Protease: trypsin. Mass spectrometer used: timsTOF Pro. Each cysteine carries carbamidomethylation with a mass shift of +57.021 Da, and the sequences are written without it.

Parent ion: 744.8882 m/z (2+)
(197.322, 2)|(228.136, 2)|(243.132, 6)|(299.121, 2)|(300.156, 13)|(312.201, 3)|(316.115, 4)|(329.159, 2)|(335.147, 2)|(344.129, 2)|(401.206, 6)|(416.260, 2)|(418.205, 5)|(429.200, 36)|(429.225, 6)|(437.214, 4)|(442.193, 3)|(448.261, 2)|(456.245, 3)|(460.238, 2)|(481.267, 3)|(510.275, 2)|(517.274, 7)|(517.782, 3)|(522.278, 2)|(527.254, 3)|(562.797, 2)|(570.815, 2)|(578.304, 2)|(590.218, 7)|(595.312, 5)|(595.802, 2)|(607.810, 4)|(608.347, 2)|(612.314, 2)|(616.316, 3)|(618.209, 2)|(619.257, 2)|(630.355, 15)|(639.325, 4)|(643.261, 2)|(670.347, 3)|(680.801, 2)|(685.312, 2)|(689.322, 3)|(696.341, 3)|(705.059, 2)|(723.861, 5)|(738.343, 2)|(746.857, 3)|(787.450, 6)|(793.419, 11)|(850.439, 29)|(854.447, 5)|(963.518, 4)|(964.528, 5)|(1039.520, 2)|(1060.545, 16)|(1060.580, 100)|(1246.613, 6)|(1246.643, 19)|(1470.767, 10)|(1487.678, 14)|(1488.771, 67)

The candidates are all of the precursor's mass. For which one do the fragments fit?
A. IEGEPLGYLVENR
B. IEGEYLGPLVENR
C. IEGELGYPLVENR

A - IEGEPLGYLVENR. The b and y ion matches total 13 for A, 9 for B and 9 for C.

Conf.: 99%
Labelled peaks: b2+ at 243.13, b3+ at 300.16, internal-EGE at 316.12, y3+ at 418.21, b4+ at 429.20, internal-LVEN at 456.25, y4+ at 517.27, y9-NH3++ at 522.28, y10++ at 595.31, y5+ at 630.36, b6+ at 639.33, y6+ at 793.42, y7+ at 850.44, y8+ at 963.52, y8+ M+1 at 964.53, y9+ at 1060.58, y11+ at 1246.64, p+ at 1488.77